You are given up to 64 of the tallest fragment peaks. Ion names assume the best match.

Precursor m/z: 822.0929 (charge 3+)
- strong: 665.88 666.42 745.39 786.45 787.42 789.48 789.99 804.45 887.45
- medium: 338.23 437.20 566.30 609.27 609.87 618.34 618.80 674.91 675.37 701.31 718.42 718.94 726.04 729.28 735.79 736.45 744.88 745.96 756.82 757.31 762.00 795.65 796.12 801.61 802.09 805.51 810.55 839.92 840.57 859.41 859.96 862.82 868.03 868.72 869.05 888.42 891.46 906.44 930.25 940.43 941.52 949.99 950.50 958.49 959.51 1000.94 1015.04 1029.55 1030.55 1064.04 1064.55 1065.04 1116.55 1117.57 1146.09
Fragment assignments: 338.23: y2; 437.20: y3; 566.30: y4; 729.28: y5; 786.45: y6; 887.45: y7; 958.49: y8; 1029.55: y9; 1116.55: y10; 665.88: y12^2; 804.45: b5; 891.46: b6; 675.37: b10^2; 718.42: b11^2; 789.48: b13^2; 839.92: b14^2; 868.72: b15^2; 949.99: b16^2; 1064.55: b18^2; 940.43: y8-H2O; 744.88: b12-H2O^2; 805.51: b5 iso1; 888.42: y7 iso1; 1030.55: y9 iso1; 1117.57: y10 iso1
Interpretation: [+304.2071]-EAVSLSWGTLSAATGYEVYR [0.99]
Molecular formula: C105[13C]7H171N25[15N]2O35
Bonds covered: 12 of 19
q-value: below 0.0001
Source protein: Ring canal kelch-like protein (KY5_0169, A0A291Q108)
Taxon: Streptomyces formicae
Stretches of unproven order: E1-L5, W7-G8, T9-L10, Y19-R20

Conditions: The material is from Streptomyces formicae. The peptides result from digestion with trypsin. The fragmentation method was CID, and the measurements were made on Orbitrap Eclipse. The fragment scans are low resolution (about ±0.5 m/z).